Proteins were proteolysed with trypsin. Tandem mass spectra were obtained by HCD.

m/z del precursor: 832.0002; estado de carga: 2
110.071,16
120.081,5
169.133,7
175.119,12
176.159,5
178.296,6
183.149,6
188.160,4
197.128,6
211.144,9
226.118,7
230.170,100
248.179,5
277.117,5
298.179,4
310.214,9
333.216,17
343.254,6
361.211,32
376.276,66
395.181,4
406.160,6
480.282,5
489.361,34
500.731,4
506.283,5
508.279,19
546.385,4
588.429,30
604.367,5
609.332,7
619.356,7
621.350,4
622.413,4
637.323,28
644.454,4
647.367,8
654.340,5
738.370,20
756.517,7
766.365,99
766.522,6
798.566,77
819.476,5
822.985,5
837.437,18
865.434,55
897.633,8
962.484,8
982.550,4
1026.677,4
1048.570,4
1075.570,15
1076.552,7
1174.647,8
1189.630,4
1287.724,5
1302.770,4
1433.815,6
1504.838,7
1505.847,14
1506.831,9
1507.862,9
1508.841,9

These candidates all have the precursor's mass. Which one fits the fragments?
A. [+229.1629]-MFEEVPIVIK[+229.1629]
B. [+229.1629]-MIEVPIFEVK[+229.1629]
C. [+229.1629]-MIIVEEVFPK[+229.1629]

Option A.

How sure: 0.99
Peak assignments:
120.081 → imm(F)
169.133 → internal VP-CO
183.149 → internal PI-CO
197.128 → internal VP
211.144 → internal PI
230.170 → intact tag
277.117 → internal FE
310.214 → internal VPI
333.216 → a1
361.211 → b1
376.276 → y1
406.160 → internal FEE
480.282 → a2
489.361 → y2
508.279 → b2
588.429 → y3
609.332 → a3
637.323 → b3
738.370 → a4
766.365 → b4
798.566 → y5
837.437 → a5
865.434 → b5
897.633 → y6
962.484 → b6
1026.677 → y7
1075.570 → b7
1174.647 → b8
1287.724 → b9